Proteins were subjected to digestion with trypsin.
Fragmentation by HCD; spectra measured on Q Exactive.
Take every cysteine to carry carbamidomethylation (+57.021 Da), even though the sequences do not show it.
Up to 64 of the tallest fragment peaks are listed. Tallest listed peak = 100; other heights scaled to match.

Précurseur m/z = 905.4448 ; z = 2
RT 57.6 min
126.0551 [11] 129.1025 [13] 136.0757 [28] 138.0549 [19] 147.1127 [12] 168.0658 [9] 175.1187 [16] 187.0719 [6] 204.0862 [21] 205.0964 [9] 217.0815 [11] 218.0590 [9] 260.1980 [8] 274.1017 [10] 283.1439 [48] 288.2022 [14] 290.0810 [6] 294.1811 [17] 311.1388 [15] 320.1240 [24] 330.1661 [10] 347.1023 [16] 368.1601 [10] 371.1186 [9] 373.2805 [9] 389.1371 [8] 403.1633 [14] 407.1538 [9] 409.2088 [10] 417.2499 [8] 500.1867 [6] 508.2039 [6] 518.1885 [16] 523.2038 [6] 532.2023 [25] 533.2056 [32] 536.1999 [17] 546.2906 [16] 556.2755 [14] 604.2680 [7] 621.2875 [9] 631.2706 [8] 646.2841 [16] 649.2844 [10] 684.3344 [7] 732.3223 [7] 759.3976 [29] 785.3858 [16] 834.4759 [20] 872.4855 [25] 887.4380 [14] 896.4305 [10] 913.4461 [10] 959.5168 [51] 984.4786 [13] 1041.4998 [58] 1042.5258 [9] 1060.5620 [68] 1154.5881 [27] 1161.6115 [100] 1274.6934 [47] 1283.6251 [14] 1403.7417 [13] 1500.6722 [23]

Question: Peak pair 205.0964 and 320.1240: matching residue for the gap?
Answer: The gap equals 115.0276 and corresponds to aspartate (D), which has a residue mass of 115.0269.

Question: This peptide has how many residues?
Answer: 16 residues in total.

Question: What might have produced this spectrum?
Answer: FGDSELTTSLNVEEIR
Confidence: 99%

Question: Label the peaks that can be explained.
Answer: 175.1187 y_1, 288.2022 y_2, 417.2499 y_3, 546.2906 y_4, 759.3976 y_6, 872.4855 y_7, 959.5168 y_8, 1060.5620 y_9, 1161.6115 y_10, 1274.6934 y_11, 1403.7417 y_12, 205.0964 b_2, 320.1240 b_3, 407.1538 b_4, 536.1999 b_5, 649.2844 b_6, 518.1885 b_5-H2O, 631.2706 b_6-H2O, 732.3223 b_7-H2O, 508.2039 a_5, 621.2875 a_6, 896.4305 prec-H2O++, 217.0815 int(SE), 330.1661 int(SEL)